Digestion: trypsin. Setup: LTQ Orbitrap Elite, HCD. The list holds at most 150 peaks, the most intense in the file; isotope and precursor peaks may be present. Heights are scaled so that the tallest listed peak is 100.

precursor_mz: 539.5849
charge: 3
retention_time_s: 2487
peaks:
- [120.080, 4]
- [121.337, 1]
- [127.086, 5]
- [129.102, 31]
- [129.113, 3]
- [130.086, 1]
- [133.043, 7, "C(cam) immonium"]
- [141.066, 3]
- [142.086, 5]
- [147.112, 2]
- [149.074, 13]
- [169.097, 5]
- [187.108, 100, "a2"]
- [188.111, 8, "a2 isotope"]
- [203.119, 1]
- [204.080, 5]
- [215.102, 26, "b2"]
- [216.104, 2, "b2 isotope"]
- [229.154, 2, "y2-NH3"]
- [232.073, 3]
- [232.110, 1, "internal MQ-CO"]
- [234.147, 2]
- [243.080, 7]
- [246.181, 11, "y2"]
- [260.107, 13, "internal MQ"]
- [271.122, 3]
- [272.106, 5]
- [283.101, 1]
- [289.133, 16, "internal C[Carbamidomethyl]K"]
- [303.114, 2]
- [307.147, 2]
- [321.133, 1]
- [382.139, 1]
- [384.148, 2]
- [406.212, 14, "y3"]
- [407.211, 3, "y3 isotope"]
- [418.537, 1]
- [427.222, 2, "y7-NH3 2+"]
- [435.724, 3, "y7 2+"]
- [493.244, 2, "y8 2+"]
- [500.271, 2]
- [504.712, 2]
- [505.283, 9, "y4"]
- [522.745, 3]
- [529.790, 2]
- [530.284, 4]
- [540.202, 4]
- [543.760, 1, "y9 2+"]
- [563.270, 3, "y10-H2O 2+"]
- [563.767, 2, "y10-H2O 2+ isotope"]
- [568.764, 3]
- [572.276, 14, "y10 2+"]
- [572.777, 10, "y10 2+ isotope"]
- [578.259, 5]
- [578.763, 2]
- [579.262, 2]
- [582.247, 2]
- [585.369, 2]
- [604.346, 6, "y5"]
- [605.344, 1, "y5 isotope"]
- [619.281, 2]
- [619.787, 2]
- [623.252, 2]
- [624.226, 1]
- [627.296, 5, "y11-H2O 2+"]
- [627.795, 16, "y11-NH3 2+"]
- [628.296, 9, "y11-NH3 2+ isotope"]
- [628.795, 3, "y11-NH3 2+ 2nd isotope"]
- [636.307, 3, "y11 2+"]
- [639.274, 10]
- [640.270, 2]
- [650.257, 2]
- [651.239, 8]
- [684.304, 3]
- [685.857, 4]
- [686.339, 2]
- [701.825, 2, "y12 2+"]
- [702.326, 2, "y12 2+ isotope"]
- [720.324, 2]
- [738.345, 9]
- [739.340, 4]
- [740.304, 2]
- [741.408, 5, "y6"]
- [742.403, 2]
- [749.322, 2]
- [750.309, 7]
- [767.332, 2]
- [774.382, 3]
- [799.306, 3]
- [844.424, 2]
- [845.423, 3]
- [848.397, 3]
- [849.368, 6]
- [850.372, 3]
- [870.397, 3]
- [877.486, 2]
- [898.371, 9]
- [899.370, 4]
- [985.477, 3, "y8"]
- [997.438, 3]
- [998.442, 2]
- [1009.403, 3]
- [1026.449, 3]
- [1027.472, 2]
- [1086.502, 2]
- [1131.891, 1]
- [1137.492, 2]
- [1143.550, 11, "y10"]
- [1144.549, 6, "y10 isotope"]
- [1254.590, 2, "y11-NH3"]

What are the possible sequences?
DVMQGTDEHVVC[Carbamidomethyl]KV (prob. 0.99)

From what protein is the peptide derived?
Immunoglobulin heavy constant mu (IGHM, P01871), residues 77 to 90.

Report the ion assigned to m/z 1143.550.
That peak, m/z 1143.550, is y10: the last 10 residues (GTDEHVVCKV), charge 1+.

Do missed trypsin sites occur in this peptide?
1, after K13.